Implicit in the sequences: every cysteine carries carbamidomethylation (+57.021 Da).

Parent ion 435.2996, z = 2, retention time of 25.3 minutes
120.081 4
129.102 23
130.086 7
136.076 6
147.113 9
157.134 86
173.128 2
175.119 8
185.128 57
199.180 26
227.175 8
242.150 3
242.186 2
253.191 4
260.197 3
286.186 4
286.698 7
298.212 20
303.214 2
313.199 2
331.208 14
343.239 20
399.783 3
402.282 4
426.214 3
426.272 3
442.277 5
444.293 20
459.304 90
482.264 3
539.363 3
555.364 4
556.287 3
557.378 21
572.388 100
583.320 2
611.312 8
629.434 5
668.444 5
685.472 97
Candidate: AIIIGVRK (confidence 0.99)
Error: -1.3 ppm
Share of listed intensity explained: 83%
Backbone bonds with an ion: 7 of 7
Precursor neutral mass: 868.585 Da
Order taken from the database: none
Peak identities: y(1)-H2O = 129.102 | y(1)-NH3 = 130.086 | y(1) = 147.113 | a(2) = 157.134 | b(2) = 185.128 | internal-II-CO = 199.180 | internal-II = 227.175 | y(2)-NH3 = 286.186 | y(5)++ = 286.698 | b(3) = 298.212 | y(2) = 303.214 | internal-GVR = 313.199 | y(6)++ = 343.239 | y(7)++ = 399.783 | y(3) = 402.282 | y(4)-NH3 = 442.277 | y(4) = 459.304 | y(5)-NH3 = 555.364 | y(5) = 572.388 | y(6)-NH3 = 668.444 | y(6) = 685.472

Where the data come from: Recorded for this sample: run type: standard. How were the ions fragmented? By HCD. Origin: chemical peptide synthesis.